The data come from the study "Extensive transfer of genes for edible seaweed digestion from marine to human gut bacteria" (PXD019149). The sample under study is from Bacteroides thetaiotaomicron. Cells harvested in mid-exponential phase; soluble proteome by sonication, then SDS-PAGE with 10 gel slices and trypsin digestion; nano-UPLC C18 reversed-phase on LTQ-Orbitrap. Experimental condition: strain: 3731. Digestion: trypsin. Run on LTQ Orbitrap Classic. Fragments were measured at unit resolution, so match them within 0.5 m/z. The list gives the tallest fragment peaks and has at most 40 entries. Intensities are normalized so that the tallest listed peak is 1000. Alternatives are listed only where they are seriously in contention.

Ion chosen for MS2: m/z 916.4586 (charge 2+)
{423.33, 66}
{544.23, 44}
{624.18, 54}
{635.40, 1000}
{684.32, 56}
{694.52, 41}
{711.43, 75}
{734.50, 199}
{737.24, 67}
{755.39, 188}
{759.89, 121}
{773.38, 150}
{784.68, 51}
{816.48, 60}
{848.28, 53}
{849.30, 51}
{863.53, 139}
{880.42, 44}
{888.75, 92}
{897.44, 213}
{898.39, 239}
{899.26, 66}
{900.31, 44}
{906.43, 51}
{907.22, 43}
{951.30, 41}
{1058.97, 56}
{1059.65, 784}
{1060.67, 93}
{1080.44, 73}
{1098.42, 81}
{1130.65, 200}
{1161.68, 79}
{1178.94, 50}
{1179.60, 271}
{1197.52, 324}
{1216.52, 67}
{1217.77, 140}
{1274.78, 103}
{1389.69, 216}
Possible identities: {"LSIEN[Deamidated]GSAPVEVPDFTR": "high"}
Modifications: deamidation on N5
Calculated mass: 1830.9000 Da
Precursor error: +1.5 ppm
Bond coverage: 11 of 16
Observed mass: 1830.903 Da
Residues the ladder does not order: L1-S2, P9-V10, P13-D14, F15-R17
Ions assigned:
- 423.33: y_3
- 635.40: y_5
- 684.32: b_7-H2O
- 734.50: y_6
- 755.39: b_8-H2O
- 759.89: y_14++
- 773.38: b_8
- 816.48: y_15++
- 863.53: y_7
- 1059.65: y_9
- 1060.67: y_9 isotope
- 1130.65: y_10
- 1179.60: b_12-H2O
- 1197.52: b_12
- 1217.77: y_11
- 1274.78: y_12
- 1389.69: y_13